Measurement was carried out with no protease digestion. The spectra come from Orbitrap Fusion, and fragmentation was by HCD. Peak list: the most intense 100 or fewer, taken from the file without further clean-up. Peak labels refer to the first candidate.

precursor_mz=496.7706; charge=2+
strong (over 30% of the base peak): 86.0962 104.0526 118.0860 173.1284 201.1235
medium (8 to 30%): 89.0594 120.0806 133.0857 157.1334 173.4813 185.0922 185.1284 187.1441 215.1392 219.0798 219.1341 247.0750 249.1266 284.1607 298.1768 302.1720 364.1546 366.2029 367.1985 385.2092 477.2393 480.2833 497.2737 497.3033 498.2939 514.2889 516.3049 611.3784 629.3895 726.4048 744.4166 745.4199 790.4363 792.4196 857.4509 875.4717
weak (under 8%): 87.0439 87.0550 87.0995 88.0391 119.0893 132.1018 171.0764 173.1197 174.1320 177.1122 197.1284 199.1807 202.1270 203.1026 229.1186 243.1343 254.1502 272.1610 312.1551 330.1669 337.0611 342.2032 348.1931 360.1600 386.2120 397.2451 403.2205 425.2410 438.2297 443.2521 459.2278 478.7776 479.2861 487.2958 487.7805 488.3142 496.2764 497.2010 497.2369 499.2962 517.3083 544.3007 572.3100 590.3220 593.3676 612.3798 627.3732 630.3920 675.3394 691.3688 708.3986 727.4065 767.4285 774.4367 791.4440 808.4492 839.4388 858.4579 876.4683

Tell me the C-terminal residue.
V, that is, valine.

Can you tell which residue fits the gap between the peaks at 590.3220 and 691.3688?
Taking the difference yields 101.0468, in agreement with threonine (T), residue mass 101.0477.

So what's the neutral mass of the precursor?
Applying (m/z − 1.00728) × 2 yields 991.527 Da.

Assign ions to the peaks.
86.0962 = Imm-L/I; 87.0995 = Imm-L/I iso1; 88.0391 = Imm-D; 104.0526 = Imm-M; 118.0860 = y1; 119.0893 = y1 iso1; 173.1284 = a2; 174.1320 = a2 iso1; 185.0922 = int. TT-H2O; 187.1441 = int. LT-CO; 197.1284 = int. LT-H2O; 201.1235 = b2; 202.1270 = b2 iso1; 203.1026 = int. TT; 215.1392 = int. LT; 219.0798 = int. DM-CO; 229.1186 = int. LD; 247.0750 = int. DM; 249.1266 = y2; 284.1607 = b3-H2O; 302.1720 = b3; 342.2032 = int. ILD; 360.1600 = int. LDM; 364.1546 = y3; 385.2092 = b4-H2O; 386.2120 = b4-H2O iso1; 403.2205 = b4; 443.2521 = int. TILD; 459.2278 = y4-H2O; 477.2393 = y4; 516.3049 = b5; 517.3083 = b5 iso1; 572.3100 = y5-H2O; 590.3220 = y5; 611.3784 = b6-H2O; 612.3798 = b6-H2O iso1; 629.3895 = b6; 630.3920 = b6 iso1; 691.3688 = y6; 726.4048 = b7-H2O; 727.4065 = b7-H2O iso1; 744.4166 = b7; 745.4199 = b7 iso1; 792.4196 = y7; 857.4509 = b8-H2O; 858.4579 = b8-H2O iso1

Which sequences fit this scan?
SLTTILDMV
Assignment confidence: near certain, 99%
Next best: none close

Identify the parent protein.
Protein tyrosine phosphatase domain-containing protein 1 (PTPDC1, A2A3K4), residues 166 to 174.

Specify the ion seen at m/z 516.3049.
Assignment for m/z 516.3049: b5, i.e. the first 5 residues (SLTTI), charge 1+.

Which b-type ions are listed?
b2, b3, b4, b5, b6 and b7.

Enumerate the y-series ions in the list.
y1, y2, y3, y4, y5, y6 and y7.